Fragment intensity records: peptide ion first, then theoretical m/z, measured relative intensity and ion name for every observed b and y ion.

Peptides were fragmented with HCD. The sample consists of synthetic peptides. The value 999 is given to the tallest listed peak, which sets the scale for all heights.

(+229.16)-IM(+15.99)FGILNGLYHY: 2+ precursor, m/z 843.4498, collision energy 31
mz 319.1401 abund 999 [y2]
mz 343.2543 abund 120 [b1]
mz 482.2034 abund 270 [y3]
mz 490.2897 abund 50 [b2]
mz 595.2875 abund 30 [y4]
mz 637.3581 abund 30 [b3]
mz 652.3090 abund 60 [y5]
mz 694.3796 abund 110 [b4]
mz 752.9128 abund 190 [b11^2+]
mz 766.3519 abund 60 [y6]
mz 807.4636 abund 360 [b5]
mz 879.4359 abund 50 [y7]
mz 920.5477 abund 230 [b6]
mz 1034.5906 abund 140 [b7]
mz 1049.5415 abund 30 [y9]
mz 1091.6121 abund 490 [b8]
mz 1204.6962 abund 609 [b9]
mz 1343.6453 abund 40 [y11]
mz 1367.7595 abund 689 [b10]

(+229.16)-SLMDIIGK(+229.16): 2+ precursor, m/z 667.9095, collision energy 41
mz 317.2022 abund 350 [b1]
mz 376.2757 abund 150 [y1]
mz 430.2863 abund 250 [b2]
mz 433.2972 abund 460 [y2]
mz 546.3813 abund 250 [y3]
mz 561.3268 abund 120 [b3]
mz 659.4653 abund 220 [y4]
mz 676.3537 abund 999 [b4]
mz 774.4922 abund 100 [y5]
mz 789.4378 abund 260 [b5]
mz 902.5219 abund 100 [b6]
mz 905.5328 abund 80 [y6]
mz 959.5433 abund 30 [b7]
mz 1018.6168 abund 50 [y7]

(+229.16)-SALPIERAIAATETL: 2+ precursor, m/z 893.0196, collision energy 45
mz 132.1019 abund 60 [y1]
mz 233.1496 abund 80 [y2]
mz 317.2022 abund 639 [b1]
mz 388.2393 abund 829 [b2]
mz 498.8056 abund 100 [b7^2+]
mz 501.3234 abund 999 [b3]
mz 534.3242 abund 30 [b8^2+]
mz 590.8662 abund 40 [b9^2+]
mz 598.3762 abund 60 [b4]
mz 626.3848 abund 20 [b10^2+]
mz 661.9033 abund 20 [b11^2+]
mz 711.4603 abund 250 [b5]
mz 840.5028 abund 90 [b6]
mz 945.5364 abund 60 [y9]
mz 996.6039 abund 20 [b7]
mz 1067.6411 abund 20 [b8]
mz 1284.7158 abund 70 [y12]
mz 1397.7998 abund 20 [y13]
mz 1468.8369 abund 10 [y14]

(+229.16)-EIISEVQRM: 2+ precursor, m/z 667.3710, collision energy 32
mz 150.0583 abund 40 [y1]
mz 306.1594 abund 30 [y2]
mz 359.2128 abund 470 [b1]
mz 472.2969 abund 390 [b2]
mz 533.2864 abund 390 [y4]
mz 585.3809 abund 430 [b3]
mz 592.8455 abund 629 [b8^2+]
mz 662.3290 abund 60 [y5]
mz 672.4130 abund 200 [b4]
mz 749.3610 abund 360 [y6]
mz 801.4556 abund 999 [b5]
mz 862.4451 abund 420 [y7]
mz 900.5240 abund 509 [b6]
mz 975.5292 abund 689 [y8]
mz 1028.5825 abund 260 [b7]

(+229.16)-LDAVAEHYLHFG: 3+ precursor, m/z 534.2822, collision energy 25
mz 223.1077 abund 500 [y2]
mz 360.1666 abund 100 [y3]
mz 387.1901 abund 280 [y6^2+]
mz 451.7114 abund 60 [y7^2+]
mz 458.2812 abund 110 [b2]
mz 473.2507 abund 60 [y4]
mz 483.2663 abund 310 [b7^2+]
mz 487.2299 abund 140 [y8^2+]
mz 529.3184 abund 230 [b3]
mz 564.7980 abund 310 [b8^2+]
mz 572.2827 abund 70 [y10^2+]
mz 621.3400 abund 559 [b9^2+]
mz 628.3867 abund 230 [b4]
mz 636.3140 abund 150 [y5]
mz 689.8694 abund 999 [b10^2+]
mz 699.4238 abund 160 [b5]
mz 773.3729 abund 120 [y6]
mz 828.4664 abund 220 [b6]
mz 902.4155 abund 40 [y7]
mz 965.5254 abund 20 [b7]
mz 973.4526 abund 70 [y8]
mz 1128.5887 abund 20 [b8]
mz 1241.6727 abund 30 [b9]

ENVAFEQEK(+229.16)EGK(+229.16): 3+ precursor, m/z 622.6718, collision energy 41
mz 244.0928 abund 999 [b2]
mz 343.1612 abund 280 [b3]
mz 376.2757 abund 859 [y1]
mz 433.2972 abund 500 [y2]
mz 460.3025 abund 470 [y4^2+]
mz 524.8238 abund 320 [y5^2+]
mz 562.3398 abund 330 [y3]
mz 588.8531 abund 549 [y6^2+]
mz 653.3744 abund 549 [y7^2+]
mz 726.9086 abund 689 [y8^2+]
mz 762.4271 abund 639 [y9^2+]

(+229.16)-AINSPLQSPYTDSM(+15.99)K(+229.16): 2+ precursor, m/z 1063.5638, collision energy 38
mz 301.2073 abund 999 [b1]
mz 376.2757 abund 370 [y1]
mz 414.2914 abund 619 [b2]
mz 523.3112 abund 30 [y2]
mz 528.3343 abund 809 [b3]
mz 610.3431 abund 170 [y3]
mz 615.3663 abund 709 [b4]
mz 712.4191 abund 40 [b5]
mz 725.3701 abund 40 [y4]
mz 825.5032 abund 230 [b6]
mz 953.5618 abund 310 [b7]
mz 1040.5938 abund 220 [b8]
mz 1086.5339 abund 80 [y7]
mz 1173.5659 abund 30 [y8]
mz 1300.7098 abund 20 [b10]
mz 1301.6245 abund 20 [y9]
mz 1511.7614 abund 10 [y11]
mz 1516.7845 abund 40 [b12]

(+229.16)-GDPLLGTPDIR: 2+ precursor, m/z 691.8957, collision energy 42
mz 175.1190 abund 280 [y1]
mz 287.1917 abund 70 [b1]
mz 288.2030 abund 999 [y2]
mz 402.2186 abund 549 [b2]
mz 499.2714 abund 60 [b3]
mz 500.2827 abund 30 [y4]
mz 601.3304 abund 30 [y5]
mz 612.3555 abund 110 [b4]
mz 658.3519 abund 20 [y6]
mz 725.4395 abund 40 [b5]
mz 771.4359 abund 10 [y7]
mz 782.4610 abund 40 [b6]
mz 883.5087 abund 20 [b7]
mz 884.5200 abund 10 [y8]
mz 981.5728 abund 120 [y9]
mz 1095.5884 abund 20 [b9]
mz 1096.5997 abund 10 [y10]